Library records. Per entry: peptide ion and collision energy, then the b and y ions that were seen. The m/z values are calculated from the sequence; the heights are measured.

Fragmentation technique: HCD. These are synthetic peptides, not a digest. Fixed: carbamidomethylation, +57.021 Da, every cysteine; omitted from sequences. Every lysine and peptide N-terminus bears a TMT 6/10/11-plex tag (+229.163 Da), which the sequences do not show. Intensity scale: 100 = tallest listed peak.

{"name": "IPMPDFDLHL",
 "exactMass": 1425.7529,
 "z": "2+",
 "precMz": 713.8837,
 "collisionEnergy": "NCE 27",
 "ms2": [[269.1608, 83.0, "y2+"], [343.2543, 71.0, "b1+"], [382.2449, 34.0, "y3+"], [497.2718, 3.0, "y4+"], [571.3475, 18.0, "b3+"], [644.3402, 17.0, "y5+"], [648.3364, 100.0, "b9++"], [783.4272, 23.0, "b5+"], [856.4199, 10.0, "y7+"], [930.4957, 3.0, "b6+"], [1045.5226, 57.0, "b7+"], [1084.5132, 44.0, "y9+"], [1158.6067, 76.0, "b8+"]]}

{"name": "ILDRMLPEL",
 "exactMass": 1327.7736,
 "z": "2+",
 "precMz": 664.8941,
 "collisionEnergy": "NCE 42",
 "ms2": [[132.1019, 9.6, "y1+"], [261.1445, 9.6, "y2+"], [343.2543, 54.2, "b1+"], [358.1973, 81.9, "y3+"], [364.2368, 100.0, "b4++"], [429.7571, 26.5, "b5++"], [456.3383, 33.7, "b2+"], [486.2991, 24.1, "b6++"], [534.8255, 15.7, "b7++"], [571.3653, 75.9, "b3+"], [599.3468, 22.9, "b8++"], [727.4664, 13.3, "b4+"], [758.4229, 54.2, "y6+"], [858.5069, 7.2, "b5+"], [873.4499, 21.7, "y7+"], [971.5909, 6.0, "b6+"], [986.5339, 41.0, "y8+"]]}

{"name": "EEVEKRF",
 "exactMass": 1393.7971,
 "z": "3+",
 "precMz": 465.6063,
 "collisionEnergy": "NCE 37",
 "ms2": [[166.0863, 23.0, "y1+"], [322.1874, 7.0, "y2+"], [340.2263, 50.0, "y3++"], [359.2128, 48.0, "b1+"], [454.2818, 28.0, "y5++"], [488.2554, 100.0, "b2+"], [518.8030, 34.0, "y6++"], [537.3158, 53.0, "b5++"], [587.3238, 37.0, "b3+"], [716.3664, 57.0, "b4+"]]}

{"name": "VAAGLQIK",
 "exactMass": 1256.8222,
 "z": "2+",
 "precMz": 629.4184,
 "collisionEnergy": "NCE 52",
 "ms2": [[329.2386, 100.0, "b1+"], [376.2757, 35.0, "y1+"], [400.2757, 59.0, "b2+"], [471.3128, 32.0, "b3+"], [489.3598, 12.0, "y2+"], [528.3343, 51.0, "b4+"], [617.4184, 3.0, "y3+"], [641.4184, 10.0, "b5+"], [769.4769, 4.0, "b6+"], [787.5239, 1.0, "y5+"]]}

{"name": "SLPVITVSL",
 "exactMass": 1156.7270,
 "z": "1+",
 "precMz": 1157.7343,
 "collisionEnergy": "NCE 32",
 "ms2": [[219.1339, 2.0, "y2+"], [317.2022, 37.0, "b1+"], [419.2500, 1.0, "y4+"], [430.2863, 100.0, "b2+"], [527.3391, 12.0, "b3+"], [626.4075, 77.0, "b4+"], [728.4553, 6.0, "y7+"], [739.4915, 59.0, "b5+"], [840.5392, 46.0, "b6+"], [841.5393, 2.0, "y8+"], [939.6076, 20.0, "b7+"], [1026.6396, 11.0, "b8+"]]}

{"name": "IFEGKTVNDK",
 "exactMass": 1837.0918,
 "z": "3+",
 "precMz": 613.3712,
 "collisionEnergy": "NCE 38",
 "ms2": [[343.2543, 51.0, "b1+"], [376.2757, 100.0, "y1+"], [490.3227, 14.0, "b2+"], [491.3027, 11.0, "y2+"], [517.3259, 11.0, "b5++"], [567.8498, 15.0, "b6++"], [581.8635, 7.0, "y6++"], [605.3456, 24.0, "y3+"], [610.3741, 39.0, "y7++"], [617.3840, 11.0, "b7++"], [619.3653, 23.0, "b3+"], [674.4055, 8.0, "b8++"], [674.8954, 20.0, "y8++"], [676.3867, 6.0, "b4+"], [704.4140, 13.0, "y4+"], [731.9189, 44.0, "b9++"], [748.4297, 47.0, "y9++"], [805.4617, 34.0, "y5+"]]}

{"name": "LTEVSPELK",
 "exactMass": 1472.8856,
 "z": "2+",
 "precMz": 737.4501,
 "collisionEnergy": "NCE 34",
 "ms2": [[343.2543, 74.0, "b1+"], [358.2312, 3.0, "y4++"], [376.2757, 54.0, "y1+"], [444.3019, 25.0, "b2+"], [489.3598, 43.0, "y2+"], [573.3445, 68.0, "b3+"], [618.4024, 5.0, "y3+"], [672.4130, 53.0, "b4+"], [715.4551, 100.0, "y4+"], [759.4450, 58.0, "b5+"], [802.4872, 54.0, "y5+"], [901.5556, 20.0, "y6+"], [985.5403, 16.0, "b7+"], [1030.5981, 11.0, "y7+"], [1098.6244, 9.0, "b8+"], [1131.6459, 30.0, "y8+"]]}

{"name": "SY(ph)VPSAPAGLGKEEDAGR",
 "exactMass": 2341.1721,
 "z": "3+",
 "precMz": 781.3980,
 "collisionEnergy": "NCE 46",
 "ms2": [[175.1190, 38.0, "y1+"], [232.1404, 5.0, "y2+"], [303.1775, 100.0, "y3+"], [317.2022, 44.0, "b1+"], [418.2045, 15.0, "y4+"], [547.2471, 11.0, "y5+"], [560.2319, 54.0, "b2+"], [630.8409, 3.0, "y10++"], [659.3003, 51.0, "b3+"], [676.2897, 4.0, "y6+"], [714.8859, 7.0, "y12++"], [756.3531, 2.0, "b4+"], [842.4468, 4.0, "y15++"], [843.3851, 4.0, "b5+"], [914.4222, 5.0, "b6+"], [1090.5690, 4.0, "y8+"], [1203.6531, 2.0, "y9+"], [1260.6746, 4.0, "y10+"], [1331.7117, 2.0, "y11+"], [1428.7644, 5.0, "y12+"], [1683.8864, 3.0, "y15+"]]}

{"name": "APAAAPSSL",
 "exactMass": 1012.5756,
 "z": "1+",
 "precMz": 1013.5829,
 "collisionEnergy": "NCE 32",
 "ms2": [[219.1339, 2.0, "y2+"], [301.2073, 54.0, "b1+"], [306.1660, 1.0, "y3+"], [398.2601, 6.0, "b2+"], [403.2187, 34.0, "y4+"], [469.2972, 26.0, "b3+"], [474.2558, 8.0, "y5+"], [540.3343, 79.0, "b4+"], [611.3714, 100.0, "b5+"], [708.4242, 2.0, "b6+"], [713.3828, 25.0, "y8+"], [795.4562, 4.0, "b7+"], [882.4882, 5.0, "b8+"]]}

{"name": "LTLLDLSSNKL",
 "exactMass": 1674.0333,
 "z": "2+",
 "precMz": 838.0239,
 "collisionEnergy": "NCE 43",
 "ms2": [[343.2543, 100.0, "b1+"], [444.3019, 97.0, "b2+"], [489.3598, 23.0, "y2+"], [557.3860, 48.0, "b3+"], [603.4027, 15.0, "y3+"], [670.4701, 19.0, "b4+"], [690.4348, 18.0, "y4+"], [772.4766, 2.0, "b10++"], [777.4668, 25.0, "y5+"], [785.4970, 70.0, "b5+"], [890.5508, 23.0, "y6+"], [898.5811, 11.0, "b6+"], [985.6131, 8.0, "b7+"], [1005.5778, 16.0, "y7+"], [1072.6451, 2.0, "b8+"], [1118.6619, 10.0, "y8+"], [1186.6881, 3.0, "b9+"], [1231.7460, 4.0, "y9+"], [1332.7936, 6.0, "y10+"]]}

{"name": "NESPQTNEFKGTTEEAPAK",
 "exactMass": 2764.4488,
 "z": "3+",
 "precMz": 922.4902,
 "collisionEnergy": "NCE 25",
 "ms2": [[344.2131, 16.3, "b1+"], [376.2757, 22.4, "y1+"], [473.2557, 63.3, "b2+"], [544.3656, 79.6, "y3+"], [560.2878, 43.9, "b3+"], [615.4027, 47.9, "y4+"], [744.4453, 29.6, "y5+"], [745.4349, 20.4, "y10++"], [785.3991, 9.2, "b5+"], [817.4329, 62.3, "b10++"], [818.9692, 47.9, "y11++"], [845.9437, 22.4, "b11++"], [873.4879, 14.3, "y6+"], [896.4675, 39.8, "b12++"], [940.5119, 10.2, "y13++"], [946.9913, 22.4, "b13++"], [974.5356, 18.4, "y7+"], [991.0358, 13.3, "y14++"], [1000.4897, 6.1, "b7+"], [1011.5126, 46.9, "b14++"], [1075.5833, 11.2, "y8+"], [1076.0339, 75.5, "b15++"], [1103.5914, 69.4, "y16++"], [1111.5525, 100.0, "b16++"], [1129.5323, 23.5, "b8+"], [1132.6047, 33.7, "y9+"], [1147.1074, 80.6, "y17++"], [1195.5974, 18.4, "b18++"], [1211.6288, 19.4, "y18++"], [1276.6007, 8.2, "b9+"]]}